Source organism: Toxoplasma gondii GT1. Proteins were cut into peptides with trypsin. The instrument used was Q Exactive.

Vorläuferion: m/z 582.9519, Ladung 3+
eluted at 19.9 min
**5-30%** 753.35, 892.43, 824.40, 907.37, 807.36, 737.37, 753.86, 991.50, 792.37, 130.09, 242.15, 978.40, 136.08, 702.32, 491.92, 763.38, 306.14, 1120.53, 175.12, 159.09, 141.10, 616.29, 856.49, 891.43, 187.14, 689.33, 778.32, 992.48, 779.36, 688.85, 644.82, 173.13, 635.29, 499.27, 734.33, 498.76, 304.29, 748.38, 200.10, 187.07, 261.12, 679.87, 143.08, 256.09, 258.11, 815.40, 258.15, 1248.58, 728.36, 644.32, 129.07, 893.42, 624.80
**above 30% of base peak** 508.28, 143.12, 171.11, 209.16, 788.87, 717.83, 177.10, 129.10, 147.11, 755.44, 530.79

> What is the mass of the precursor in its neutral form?
By the relation M = (m/z − 1.00728) × 3, M is 1745.834 Da.

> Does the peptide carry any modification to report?
No, nothing to report.

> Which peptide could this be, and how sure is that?
* VAAAGEQEVEKTEEEK: firm

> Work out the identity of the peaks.
129.10 = y1-H2O+; 130.09 = y1-NH3+; 143.12 = a2+; 147.11 = y1+; 171.11 = b2+; 200.10 = internal AAG; 242.15 = b3+; 258.11 = internal AGE; 258.15 = y2-H2O+; 616.29 = y10-NH3++; 624.80 = y10++; 635.29 = y5+; 689.33 = y11++; 717.83 = y12++; 753.35 = y13++; 763.38 = y6+; 788.87 = y14++; 792.37 = b15-NH3++; 824.40 = y15++; 892.43 = y7+; 991.50 = y8+; 1120.53 = y9+; 1248.58 = y10+